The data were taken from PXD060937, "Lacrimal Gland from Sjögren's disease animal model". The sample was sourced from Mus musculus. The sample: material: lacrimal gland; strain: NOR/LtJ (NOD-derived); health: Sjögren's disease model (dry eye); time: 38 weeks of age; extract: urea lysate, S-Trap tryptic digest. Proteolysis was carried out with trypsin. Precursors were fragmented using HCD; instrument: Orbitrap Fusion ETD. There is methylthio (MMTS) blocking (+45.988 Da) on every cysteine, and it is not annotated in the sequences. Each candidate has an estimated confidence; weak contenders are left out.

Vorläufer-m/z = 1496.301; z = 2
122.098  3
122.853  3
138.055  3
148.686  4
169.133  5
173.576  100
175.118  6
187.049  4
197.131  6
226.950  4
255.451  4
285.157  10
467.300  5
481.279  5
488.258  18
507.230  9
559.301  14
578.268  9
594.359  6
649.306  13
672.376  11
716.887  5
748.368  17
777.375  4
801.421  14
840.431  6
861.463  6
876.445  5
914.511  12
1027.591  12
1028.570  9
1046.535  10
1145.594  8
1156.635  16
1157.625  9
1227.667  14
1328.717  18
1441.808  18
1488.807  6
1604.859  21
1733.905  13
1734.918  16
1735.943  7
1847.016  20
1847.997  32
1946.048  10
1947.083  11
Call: IGVGAPVYM[+15.9949]AAVLEYLTAEILELAGNAAR, firm, 99%
Elemental formula: C135H219N33O41S; Calculated monoisotopic mass: 2990.5787 Da; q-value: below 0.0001; From protein: Core histone macro-H2A.1 (Macroh2a1, Q9QZQ8); Protein positions: 41-69
Fragment annotation: 175.118 = y1, 285.157 = internal GVGA, 488.258 = y5, 507.230 = internal PVYM[+15.9949], 559.301 = y6, 578.268 = internal PVYM[+15.9949]A, 594.359 = b7, 649.306 = internal PVYM[+15.9949]AA, 672.376 = y7, 801.421 = y8, 914.511 = y9, 1027.591 = y10, 1046.535 = b11, 1145.594 = b12, 1156.635 = y11, 1227.667 = y12, 1328.717 = y13, 1441.808 = y14, 1604.859 = y15, 1733.905 = y16, 1734.918 = y16 13C, 1847.016 = y17, 1946.048 = y18